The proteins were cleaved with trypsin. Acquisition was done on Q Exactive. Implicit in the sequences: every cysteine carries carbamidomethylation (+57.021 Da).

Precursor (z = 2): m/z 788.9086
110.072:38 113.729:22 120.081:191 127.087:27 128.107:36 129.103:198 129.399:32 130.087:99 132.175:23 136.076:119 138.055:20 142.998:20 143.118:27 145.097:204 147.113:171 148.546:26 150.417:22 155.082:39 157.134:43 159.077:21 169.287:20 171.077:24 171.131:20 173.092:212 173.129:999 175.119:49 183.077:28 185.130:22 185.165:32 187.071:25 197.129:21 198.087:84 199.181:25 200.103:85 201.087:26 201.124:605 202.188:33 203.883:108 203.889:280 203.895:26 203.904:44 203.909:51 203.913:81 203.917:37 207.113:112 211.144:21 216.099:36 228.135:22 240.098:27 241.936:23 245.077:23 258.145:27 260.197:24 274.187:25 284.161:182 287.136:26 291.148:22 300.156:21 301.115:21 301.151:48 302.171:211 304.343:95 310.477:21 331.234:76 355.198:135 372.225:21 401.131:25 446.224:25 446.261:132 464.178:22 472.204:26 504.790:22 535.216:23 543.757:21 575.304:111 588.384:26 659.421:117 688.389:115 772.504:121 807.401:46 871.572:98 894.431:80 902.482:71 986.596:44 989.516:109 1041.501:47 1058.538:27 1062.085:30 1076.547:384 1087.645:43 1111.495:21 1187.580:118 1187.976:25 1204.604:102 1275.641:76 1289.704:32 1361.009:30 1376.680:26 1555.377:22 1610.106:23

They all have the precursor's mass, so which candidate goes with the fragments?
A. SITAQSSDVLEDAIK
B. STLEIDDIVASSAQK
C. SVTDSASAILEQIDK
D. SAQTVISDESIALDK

Option: A; peptide: SITAQSSDVLEDAIK.

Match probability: 0.99
Labelled peaks: 173.129 is a2, 201.124 is b2, 1076.547 is y10, 173.092 is internal-TA, 302.171 is b3, 145.097 is internal-TA-CO, 129.103 is y1-H2O, 284.161 is b3-H2O, 147.113 is y1, 355.198 is b4-H2O, 446.261 is y4, 1187.580 is y11-NH3, 688.389 is y6, 575.304 is y5, 989.516 is y9, 1204.604 is y11, 130.087 is y1-NH3, 200.103 is internal-AQ, 198.087 is internal-QS-H2O, 331.234 is y3, 1275.641 is y12, 902.482 is y8, 301.151 is internal-TAQ, 157.134 is internal-AI-CO, 155.082 is internal-TA-H2O, 216.099 is internal-QS, 1058.538 is y10-H2O, 287.136 is internal-AQS, 1376.680 is y13, 187.071 is internal-DA, 260.197 is y2, 245.077 is internal-ED, 185.130 is internal-AI, 159.077 is internal-DA-CO, 300.156 is internal-DAI